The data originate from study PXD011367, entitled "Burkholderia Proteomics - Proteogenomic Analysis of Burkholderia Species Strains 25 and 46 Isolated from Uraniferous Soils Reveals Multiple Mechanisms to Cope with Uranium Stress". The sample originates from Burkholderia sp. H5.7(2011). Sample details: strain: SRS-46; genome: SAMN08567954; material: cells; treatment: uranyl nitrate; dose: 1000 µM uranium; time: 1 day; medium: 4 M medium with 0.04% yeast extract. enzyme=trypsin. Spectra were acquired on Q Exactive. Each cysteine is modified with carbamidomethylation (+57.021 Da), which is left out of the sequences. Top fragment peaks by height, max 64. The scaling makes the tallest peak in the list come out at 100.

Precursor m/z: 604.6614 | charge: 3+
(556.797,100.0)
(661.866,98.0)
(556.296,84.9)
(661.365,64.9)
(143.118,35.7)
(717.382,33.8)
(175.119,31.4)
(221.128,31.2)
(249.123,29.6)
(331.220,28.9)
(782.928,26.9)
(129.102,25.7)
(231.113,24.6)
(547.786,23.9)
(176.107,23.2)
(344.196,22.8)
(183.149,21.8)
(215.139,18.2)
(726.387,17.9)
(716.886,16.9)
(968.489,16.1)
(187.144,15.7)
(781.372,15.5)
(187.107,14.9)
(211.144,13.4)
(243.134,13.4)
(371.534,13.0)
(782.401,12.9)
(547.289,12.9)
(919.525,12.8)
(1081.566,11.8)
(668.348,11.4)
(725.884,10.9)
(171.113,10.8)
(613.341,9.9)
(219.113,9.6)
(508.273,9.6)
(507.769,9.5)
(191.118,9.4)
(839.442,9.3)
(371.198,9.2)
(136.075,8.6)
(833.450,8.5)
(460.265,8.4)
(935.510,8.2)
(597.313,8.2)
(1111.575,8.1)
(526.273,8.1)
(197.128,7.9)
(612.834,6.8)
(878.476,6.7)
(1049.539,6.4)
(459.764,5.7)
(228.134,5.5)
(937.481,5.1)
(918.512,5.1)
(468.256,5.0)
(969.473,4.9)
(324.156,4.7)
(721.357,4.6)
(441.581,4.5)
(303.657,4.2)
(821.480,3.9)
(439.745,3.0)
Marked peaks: 175.119 (y1 +R) | 331.220 (y2 +R) | 507.769 (y9(2+)) | 1111.575 (y10 +P) | 556.296 (y10(2+)) | 612.834 (y11(2+) +L) | 661.365 (y12(2+) +P) | 725.884 (y13(2+) +E) | 249.123 (b2 +FT) | 613.341 (y5-NH3) | 547.289 (y10-H2O(2+)) | 547.786 (y10-NH3(2+)) | 716.886 (y13-H2O(2+)) | 231.113 (b2-H2O) | 344.196 (b3-H2O) | 221.128 (a2) | 324.156 (internal PPE) | 508.273 (y9(2+) 13C) | 556.797 (y10(2+) 13C) | 661.866 (y12(2+) 13C) | 726.387 (y13(2+) 13C)
Candidates, best first:
1. FTIEPLPPEASAIDRR | confident
Mods: none; Mass error: +2.5 ppm; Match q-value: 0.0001; Source protein: Uncharacterized protein (C5615_17880, A0A2S8IQM2); Location: 77-92; Observed mass: 1810.962 Da